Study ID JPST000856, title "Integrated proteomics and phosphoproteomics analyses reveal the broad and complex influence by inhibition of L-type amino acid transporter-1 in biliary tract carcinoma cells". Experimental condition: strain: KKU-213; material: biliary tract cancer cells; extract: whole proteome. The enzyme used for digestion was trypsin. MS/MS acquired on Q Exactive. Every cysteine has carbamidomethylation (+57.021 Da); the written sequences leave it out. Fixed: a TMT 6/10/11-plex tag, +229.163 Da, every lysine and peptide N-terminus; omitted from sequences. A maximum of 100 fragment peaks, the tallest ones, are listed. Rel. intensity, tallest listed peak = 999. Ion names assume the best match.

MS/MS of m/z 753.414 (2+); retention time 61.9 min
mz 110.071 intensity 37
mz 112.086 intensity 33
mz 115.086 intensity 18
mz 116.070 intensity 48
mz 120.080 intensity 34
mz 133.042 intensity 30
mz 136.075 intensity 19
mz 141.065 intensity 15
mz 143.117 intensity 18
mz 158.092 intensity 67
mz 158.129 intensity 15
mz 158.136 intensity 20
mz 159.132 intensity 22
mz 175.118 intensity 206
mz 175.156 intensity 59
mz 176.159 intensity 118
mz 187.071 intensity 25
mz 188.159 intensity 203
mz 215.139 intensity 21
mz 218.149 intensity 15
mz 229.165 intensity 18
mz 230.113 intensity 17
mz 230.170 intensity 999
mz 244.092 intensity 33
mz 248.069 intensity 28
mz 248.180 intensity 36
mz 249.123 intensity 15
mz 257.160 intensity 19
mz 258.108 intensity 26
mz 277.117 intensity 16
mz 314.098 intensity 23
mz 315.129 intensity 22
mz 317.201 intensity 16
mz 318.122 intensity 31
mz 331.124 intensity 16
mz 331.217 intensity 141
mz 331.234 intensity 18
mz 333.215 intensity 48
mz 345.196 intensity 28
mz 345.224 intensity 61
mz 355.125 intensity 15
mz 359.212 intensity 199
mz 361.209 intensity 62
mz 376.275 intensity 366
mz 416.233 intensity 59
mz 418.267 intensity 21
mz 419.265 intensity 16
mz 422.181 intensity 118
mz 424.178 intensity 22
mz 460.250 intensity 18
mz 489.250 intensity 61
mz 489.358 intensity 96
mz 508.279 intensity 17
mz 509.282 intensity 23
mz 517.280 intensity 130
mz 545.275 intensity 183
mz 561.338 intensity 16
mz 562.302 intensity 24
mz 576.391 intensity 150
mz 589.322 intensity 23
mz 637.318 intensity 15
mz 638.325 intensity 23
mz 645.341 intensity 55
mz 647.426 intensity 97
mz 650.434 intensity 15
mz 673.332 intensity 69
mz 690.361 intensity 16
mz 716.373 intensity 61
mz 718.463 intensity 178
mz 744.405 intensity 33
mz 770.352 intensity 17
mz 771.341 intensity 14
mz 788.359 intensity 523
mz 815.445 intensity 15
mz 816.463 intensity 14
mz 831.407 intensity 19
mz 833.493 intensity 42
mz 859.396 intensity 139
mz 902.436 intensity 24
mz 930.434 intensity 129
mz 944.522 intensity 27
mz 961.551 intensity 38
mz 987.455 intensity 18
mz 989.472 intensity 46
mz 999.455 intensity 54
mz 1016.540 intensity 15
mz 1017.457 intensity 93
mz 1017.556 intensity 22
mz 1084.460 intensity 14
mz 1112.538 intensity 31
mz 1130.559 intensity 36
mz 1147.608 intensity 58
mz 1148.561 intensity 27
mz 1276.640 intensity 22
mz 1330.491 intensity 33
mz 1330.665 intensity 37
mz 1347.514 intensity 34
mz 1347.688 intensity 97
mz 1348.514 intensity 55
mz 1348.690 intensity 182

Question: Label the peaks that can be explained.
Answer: int. GE 187.071; int. AAS 230.113; whole tag 230.170; int. QD 244.092; int. EQ 258.108; int. GEQ 315.129; a1 331.217; b1 359.212; y1 376.275; b2 416.233; y2 489.358; a3 517.280; b3 545.275; y3 576.391; a4 645.341; y4 647.426; b4 673.332; y5 718.463; parent-18(2+) 744.405; b5-18 770.352; b5 788.359; y6-17 816.463; a6 831.407; y6 833.493; b6 859.396; a7 902.436; b7 930.434; y7-17 944.522; y7 961.551; a8 989.472; b8-18 999.455; b8 1017.457; b9-18 1112.538; b9 1130.559; y9 1147.608

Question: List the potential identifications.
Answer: {"EGEQDAASLK": "confident"}

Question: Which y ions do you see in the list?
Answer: y1, y2, y3, y4, y5, y6, y7 and y9.